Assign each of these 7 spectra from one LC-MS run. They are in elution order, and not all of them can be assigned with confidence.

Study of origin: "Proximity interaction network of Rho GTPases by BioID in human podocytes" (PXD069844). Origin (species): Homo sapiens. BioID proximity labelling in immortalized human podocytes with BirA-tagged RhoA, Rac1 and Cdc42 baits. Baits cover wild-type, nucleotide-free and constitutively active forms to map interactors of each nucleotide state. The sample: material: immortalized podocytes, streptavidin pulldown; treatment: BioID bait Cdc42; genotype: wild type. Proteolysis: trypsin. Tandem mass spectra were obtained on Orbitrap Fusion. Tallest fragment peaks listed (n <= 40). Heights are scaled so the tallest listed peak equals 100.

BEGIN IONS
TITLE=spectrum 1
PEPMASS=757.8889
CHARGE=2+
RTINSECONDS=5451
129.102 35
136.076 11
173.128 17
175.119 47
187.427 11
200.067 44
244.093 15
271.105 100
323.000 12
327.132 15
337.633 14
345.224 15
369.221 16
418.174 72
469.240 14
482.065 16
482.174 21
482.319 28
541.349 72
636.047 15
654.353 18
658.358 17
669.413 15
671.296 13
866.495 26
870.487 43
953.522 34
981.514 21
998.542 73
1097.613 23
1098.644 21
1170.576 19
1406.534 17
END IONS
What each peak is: y1 at 175.119 | b3 at 200.067 | b4 at 271.105 | y3 at 345.224 | b5 at 418.174 | y5 at 541.349 | y12^2 at 658.358 | y6 at 669.413 | y8 at 870.487 | y9-NH3 at 981.514 | y9 at 998.542 | y10 at 1097.613 | b12 at 1170.576
Candidates:
1) [Formyl]-GGGAFVQNSQPVAVR	probable
Elemental formula: C65H103N21O21
Backbone bonds with an ion: 9 of 14
Protein: Kinesin-1 heavy chain (KIF5B, P33176)
Organism: Homo sapiens

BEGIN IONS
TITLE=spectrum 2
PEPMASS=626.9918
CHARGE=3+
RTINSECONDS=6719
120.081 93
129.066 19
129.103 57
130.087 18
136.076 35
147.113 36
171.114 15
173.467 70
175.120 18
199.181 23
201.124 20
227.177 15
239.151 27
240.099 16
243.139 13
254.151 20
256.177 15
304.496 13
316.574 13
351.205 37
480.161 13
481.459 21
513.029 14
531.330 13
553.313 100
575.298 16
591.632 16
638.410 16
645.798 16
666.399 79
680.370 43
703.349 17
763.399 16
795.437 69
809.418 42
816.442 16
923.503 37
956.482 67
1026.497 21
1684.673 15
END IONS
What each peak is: b2-NH3^2 at 120.081 | y1-H2O at 129.103 | y1-NH3 at 130.087 | y1 at 147.113 | IG internal at 171.114 | b2-NH3 at 239.151 | b2 at 256.177 | y3 at 351.205 | b5 at 553.313 | b6 at 666.399 | y6 at 680.370 | b7 at 795.437 | y7 at 809.418 | b8 at 923.503 | y8 at 956.482
Candidates:
1) VRPAELEQFES[Formyl]TIGFK	likely
2) VRPAELEQFEST[Formyl]IGFK	unlikely
The peaks do not settle the modification site.
Protein: Band 4.1-like protein 2 (EPB41L2, O43491)
Organism: Homo sapiens

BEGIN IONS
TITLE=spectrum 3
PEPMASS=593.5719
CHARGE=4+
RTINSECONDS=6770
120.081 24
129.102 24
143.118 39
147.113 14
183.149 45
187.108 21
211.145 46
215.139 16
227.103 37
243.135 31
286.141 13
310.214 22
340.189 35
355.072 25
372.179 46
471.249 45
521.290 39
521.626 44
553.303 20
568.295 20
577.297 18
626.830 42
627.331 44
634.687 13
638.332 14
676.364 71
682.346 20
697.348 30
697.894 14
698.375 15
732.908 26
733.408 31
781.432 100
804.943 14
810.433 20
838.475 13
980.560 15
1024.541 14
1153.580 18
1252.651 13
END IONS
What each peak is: y1-H2O at 129.102 | y1 at 147.113 | LP-CO internal at 183.149 | LP internal at 211.145 | a2 at 215.139 | PE internal at 227.103 | b2 at 243.135 | VEG internal at 286.141 | PLV internal at 310.214 | PEL internal at 340.189 | b3 at 372.179 | b4 at 471.249 | y13^3 at 521.290 | y13^3 M+1 at 521.626 | y4 at 553.303 | b5 at 568.295 | y9^2 at 577.297 | y10^2 at 626.830 | y10^2 M+1 at 627.331 | y11^2 at 676.364 | y5 at 682.346 | b6 at 697.348 | y12^2 at 732.908 | y12^2 M+1 at 733.408 | y13^2 at 781.432 | b7 at 810.433 | y8 at 1024.541 | y9 at 1153.580 | y10 at 1252.651
Candidates:
1) IEEVPELPLVVEDKVEGYK[Carboxymethyl]K	likely

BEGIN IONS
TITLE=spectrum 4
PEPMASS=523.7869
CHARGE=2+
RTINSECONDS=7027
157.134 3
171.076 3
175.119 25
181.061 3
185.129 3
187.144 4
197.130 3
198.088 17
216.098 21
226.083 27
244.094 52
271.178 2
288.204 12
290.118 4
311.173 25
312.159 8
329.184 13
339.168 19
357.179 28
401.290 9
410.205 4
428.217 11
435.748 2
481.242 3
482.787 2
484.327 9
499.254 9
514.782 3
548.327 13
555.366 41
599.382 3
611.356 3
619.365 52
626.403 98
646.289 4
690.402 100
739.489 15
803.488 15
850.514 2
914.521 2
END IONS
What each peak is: LA-CO internal at 157.134 | y1 at 175.119 | LA internal at 185.129 | a2 at 216.098 | b2-H2O at 226.083 | b2 at 244.094 | y2-NH3 at 271.178 | y2 at 288.204 | AAM[Oxidation] internal at 290.118 | a3 at 329.184 | b3-H2O at 339.168 | b3 at 357.179 | y3 at 401.290 | b4-H2O at 410.205 | b4 at 428.217 | b5-H2O at 481.242 | y4-CH4SO at 484.327 | b5 at 499.254 | prec-H2O^2 at 514.782 | y4 at 548.327 | y5-CH4SO at 555.366 | y5 at 619.365 | y6-CH4SO at 626.403 | b6 at 646.289 | y6 at 690.402 | y7-CH4SO at 739.489 | y7 at 803.488
Candidates:
1) [Formyl]-NTLAAM[Oxidation]LIR	likely
2) NT[Formyl]LAAM[Oxidation]LIR	unlikely
The peaks do not settle the modification site.
Protein: Bifunctional ligase/repressor BirA (birA, P06709)
Organism: Escherichia coli

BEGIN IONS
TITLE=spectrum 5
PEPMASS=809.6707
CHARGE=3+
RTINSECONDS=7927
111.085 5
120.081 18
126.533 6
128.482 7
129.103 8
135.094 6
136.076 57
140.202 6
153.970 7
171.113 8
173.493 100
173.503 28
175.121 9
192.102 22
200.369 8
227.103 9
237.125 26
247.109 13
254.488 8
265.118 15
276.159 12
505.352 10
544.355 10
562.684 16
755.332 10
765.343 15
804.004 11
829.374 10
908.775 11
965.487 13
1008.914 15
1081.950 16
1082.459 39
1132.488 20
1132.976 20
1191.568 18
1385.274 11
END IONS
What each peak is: immonium F at 120.081 | y1-H2O at 129.103 | immonium Y at 136.076 | a2 at 237.125 | b2-H2O at 247.109 | b2 at 265.118 | y2 at 276.159 | y18^3 at 755.332 | prec-NH3^3 at 804.004 | y13^2 at 829.374 | y7 at 965.487 | y8 at 1132.488
Candidates:
1) YTFNEDEGELPEWFVQEEK with a potassium ion in place of a proton (+37.956 Da) (unlocalised)	possible

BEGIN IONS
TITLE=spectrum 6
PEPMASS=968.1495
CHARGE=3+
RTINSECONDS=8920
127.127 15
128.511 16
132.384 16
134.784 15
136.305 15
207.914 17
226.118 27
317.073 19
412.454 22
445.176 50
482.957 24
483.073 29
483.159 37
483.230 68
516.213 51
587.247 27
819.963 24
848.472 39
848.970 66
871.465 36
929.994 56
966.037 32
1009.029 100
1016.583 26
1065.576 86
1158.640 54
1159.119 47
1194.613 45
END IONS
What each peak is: PGA internal at 226.118 | b4 at 445.176 | b5 at 516.213 | b6 at 587.247 | y16^2 at 819.963 | y17^2 at 848.472 | y17^2 M+1 at 848.970 | y18^2 at 929.994 | y20^2 at 1009.029 | y21^2 at 1065.576
Candidates:
1) [Formyl]-DFPGAAGEISAYGPGLVSIAVVQDGDGRR	possible

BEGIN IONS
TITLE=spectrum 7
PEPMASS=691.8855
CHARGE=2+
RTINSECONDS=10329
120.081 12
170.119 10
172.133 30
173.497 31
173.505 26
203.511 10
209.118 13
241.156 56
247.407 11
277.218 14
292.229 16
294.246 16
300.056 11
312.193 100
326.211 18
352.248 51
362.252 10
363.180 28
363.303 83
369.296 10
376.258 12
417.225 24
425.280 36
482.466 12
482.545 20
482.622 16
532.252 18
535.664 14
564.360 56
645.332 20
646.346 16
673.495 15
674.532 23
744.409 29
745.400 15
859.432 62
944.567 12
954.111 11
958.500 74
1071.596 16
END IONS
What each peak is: b2 at 241.156 | b3 at 312.193 | y3 at 417.225 | b4 at 425.280 | y4 at 532.252 | y5 at 645.332 | y6 at 744.409 | y7 at 859.432 | y8 at 958.500 | y9 at 1071.596
Candidates:
1) [Formyl]-LVAIVDVIDQNR	probable
Elemental formula: C60H103N17O20
Backbone bonds with an ion: 8 of 11
Protein: Large ribosomal subunit protein eL14 (RPL14, P50914)
Organism: Homo sapiens